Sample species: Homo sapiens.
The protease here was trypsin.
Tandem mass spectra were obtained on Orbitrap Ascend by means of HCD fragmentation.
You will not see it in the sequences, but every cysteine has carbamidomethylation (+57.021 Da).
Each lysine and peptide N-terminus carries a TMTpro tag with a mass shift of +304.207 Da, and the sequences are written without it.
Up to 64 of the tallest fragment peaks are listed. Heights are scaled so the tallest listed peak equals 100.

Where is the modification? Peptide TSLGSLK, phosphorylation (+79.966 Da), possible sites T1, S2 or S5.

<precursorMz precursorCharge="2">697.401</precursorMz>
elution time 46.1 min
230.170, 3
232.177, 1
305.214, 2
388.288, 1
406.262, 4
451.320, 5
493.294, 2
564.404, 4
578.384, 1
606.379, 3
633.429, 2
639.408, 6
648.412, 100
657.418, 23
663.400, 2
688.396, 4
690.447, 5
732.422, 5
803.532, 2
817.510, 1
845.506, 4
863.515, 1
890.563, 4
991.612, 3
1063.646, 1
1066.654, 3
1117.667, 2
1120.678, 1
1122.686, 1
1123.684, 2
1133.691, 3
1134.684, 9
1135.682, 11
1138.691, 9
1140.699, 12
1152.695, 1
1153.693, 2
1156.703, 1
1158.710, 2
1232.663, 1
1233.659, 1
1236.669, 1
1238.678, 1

Site: S5. Peptide: TSLGS(ph)LK. The signal assigned to b2 at 493.294, b3 at 606.379 and b4 at 663.400 is compatible with S5 and not with S2. The fragment evidence, b1 at 406.262, b2 at 493.294 and b3 at 606.379, agrees with S5 but not with T1.

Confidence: firm
Identified fragments:
305.214: intact tag
406.262: b1
451.320: y1
493.294: b2
564.404: y2
578.384: a3
606.379: b3
633.429: y3-H3PO4
648.412: p-H3PO4^2
663.400: b4
688.396: p-H2O^2
690.447: y4-H3PO4
732.422: b5-H3PO4
803.532: y5-H3PO4
845.506: b6-H3PO4
890.563: y6-H3PO4